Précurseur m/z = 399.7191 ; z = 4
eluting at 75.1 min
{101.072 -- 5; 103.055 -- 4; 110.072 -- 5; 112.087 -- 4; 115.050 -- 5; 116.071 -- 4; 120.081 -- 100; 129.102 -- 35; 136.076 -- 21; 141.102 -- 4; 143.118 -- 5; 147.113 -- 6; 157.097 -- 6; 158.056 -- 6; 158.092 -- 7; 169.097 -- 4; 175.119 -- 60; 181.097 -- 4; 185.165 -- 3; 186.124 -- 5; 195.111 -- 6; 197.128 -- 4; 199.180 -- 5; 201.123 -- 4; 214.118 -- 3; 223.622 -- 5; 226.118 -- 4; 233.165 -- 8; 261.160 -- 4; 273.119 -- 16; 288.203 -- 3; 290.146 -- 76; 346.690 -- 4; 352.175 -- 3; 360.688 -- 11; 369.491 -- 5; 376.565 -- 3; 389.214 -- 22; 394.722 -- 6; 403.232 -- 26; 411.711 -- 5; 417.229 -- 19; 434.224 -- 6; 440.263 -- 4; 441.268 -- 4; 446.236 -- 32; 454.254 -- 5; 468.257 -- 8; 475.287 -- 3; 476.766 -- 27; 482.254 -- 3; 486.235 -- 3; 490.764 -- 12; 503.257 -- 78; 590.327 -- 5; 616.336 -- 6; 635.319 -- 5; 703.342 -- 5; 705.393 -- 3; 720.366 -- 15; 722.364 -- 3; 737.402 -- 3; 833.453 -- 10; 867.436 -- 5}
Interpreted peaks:
y(1) +R	175.119
y(2) +D	290.146
y(3) +V	389.214
y(3) 2+	195.111
y(4) +G	446.236
y(4) 2+	223.622
y(5) +G	503.257
y(6) +L	616.336
b(5)	720.366
b(5) 2+	360.688
b(6) +I	833.453
b(6) 2+	417.229
b(7) 2+ +F	490.764
y(1)-NH3	158.092
y(2)-NH3	273.119
y(5)-NH3	486.235
b(5)-NH3	703.342
b(5)-NH3 2+	352.175
b(7)-NH3 2+	482.254
int(GG)	115.050
int(GV-CO)	129.102
int(GV)	157.097
int(GGV)	214.118
int(IF-CO)	233.165
int(IF)	261.160
imm Q	101.072
imm R-NH3	112.087
imm F	120.081
imm Y	136.076
Best match: [+57.0215]-DKYKQIFLGGVDR (30%); DKYK[+57.0215]QIFLGGVDR (25%); DK[+57.0215]YKQIFLGGVDR (15%)
The site of the modification is ambiguous.
Precursor neutral mass: 1594.847 Da

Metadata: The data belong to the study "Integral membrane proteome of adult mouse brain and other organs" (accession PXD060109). Sample species: Mus musculus. Experimental condition: genotype: wild type; material: skeletal muscle; extract: integral membrane fraction (carbonate-extracted); time: adult. Digestion was done with trypsin.